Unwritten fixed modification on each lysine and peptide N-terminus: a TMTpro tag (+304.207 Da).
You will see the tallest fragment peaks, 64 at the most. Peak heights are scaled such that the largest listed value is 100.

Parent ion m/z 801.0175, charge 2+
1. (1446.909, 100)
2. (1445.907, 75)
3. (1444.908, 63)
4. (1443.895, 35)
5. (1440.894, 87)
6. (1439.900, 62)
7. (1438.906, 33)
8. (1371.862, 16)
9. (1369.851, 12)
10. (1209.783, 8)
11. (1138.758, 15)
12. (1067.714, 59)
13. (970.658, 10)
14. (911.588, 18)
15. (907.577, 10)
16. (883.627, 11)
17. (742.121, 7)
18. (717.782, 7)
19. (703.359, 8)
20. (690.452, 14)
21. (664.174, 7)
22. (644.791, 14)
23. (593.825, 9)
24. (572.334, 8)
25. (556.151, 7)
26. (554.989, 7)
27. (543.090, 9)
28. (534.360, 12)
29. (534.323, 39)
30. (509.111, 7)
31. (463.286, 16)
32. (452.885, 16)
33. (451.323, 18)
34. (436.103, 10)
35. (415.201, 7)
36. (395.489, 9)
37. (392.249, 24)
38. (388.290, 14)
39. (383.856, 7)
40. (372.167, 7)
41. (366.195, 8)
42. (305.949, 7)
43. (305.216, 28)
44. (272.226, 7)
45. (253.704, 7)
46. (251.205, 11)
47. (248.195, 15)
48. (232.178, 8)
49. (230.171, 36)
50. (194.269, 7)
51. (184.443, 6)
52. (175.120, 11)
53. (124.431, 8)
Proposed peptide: SAAPSKK
Estimated probability: 0.99
Other contenders: none found
Calculated mass: 1600.0130 Da
Precursor error: +4.7 ppm
Explained intensity: 23%
Protein: Poly [ADP-ribose] polymerase 1 (Parp1, P11103)
Ion assignments:
451.32: y1
883.63: y2
970.66: y3
1067.71: y4
534.36: y4(2+)
1138.76: y5
1209.78: y6
392.25: b1
463.29: b2
534.32: b3
305.22: tag ion

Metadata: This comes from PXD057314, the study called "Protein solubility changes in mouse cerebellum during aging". The sample originates from Mus musculus. The digest was prepared with trypsin. These are HCD spectra acquired on Orbitrap Exploris 480.